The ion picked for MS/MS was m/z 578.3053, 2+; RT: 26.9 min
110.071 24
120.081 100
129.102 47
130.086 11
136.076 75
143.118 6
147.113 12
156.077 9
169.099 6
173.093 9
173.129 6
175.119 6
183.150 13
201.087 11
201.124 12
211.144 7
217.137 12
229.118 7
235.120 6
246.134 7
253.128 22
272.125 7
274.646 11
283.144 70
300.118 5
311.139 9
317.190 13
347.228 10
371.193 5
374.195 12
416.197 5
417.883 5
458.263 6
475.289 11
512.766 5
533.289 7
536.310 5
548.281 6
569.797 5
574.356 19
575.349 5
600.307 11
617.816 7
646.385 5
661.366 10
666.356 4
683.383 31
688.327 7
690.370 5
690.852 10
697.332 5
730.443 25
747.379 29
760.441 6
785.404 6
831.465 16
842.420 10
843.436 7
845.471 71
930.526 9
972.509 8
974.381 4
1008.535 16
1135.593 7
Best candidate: FYDGVVQTVK
Conf.: 99%
PTMs: none; Elemental formula: C54H82N12O16; Monoisotopic mass: 1154.5972 Da; Share of listed intensity explained: 55%; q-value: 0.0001; Protein's organism: Homo sapiens
Identified fragments: 147.11: y1, 347.23: y3, 475.29: y4, 574.36: y5, 730.44: y7, 845.47: y8, 1008.54: y9, 311.14: b2, 129.10: y1-H2O, 130.09: y1-NH3, 458.26: y4-NH3, 283.14: a2, 569.80: precursor-NH3++, 173.13: int(TV-CO), 201.12: int(TV), 272.13: int(DGV), 371.19: int(DGVV), 120.08: immonium F, 136.08: immonium Y

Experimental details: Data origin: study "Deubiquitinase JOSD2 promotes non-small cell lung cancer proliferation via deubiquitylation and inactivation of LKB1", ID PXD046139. The sample was obtained from Homo sapiens. The study asks how the deubiquitinase JOSD2 promotes non-small cell lung cancer growth, and it identifies LKB1 as a substrate whose kinase activity JOSD2 suppresses. The sample: material: cell lysate affinity pull-down. Proteins were cut into peptides with trypsin. Fragment spectra were generated by HCD and measured on Q Exactive Plus.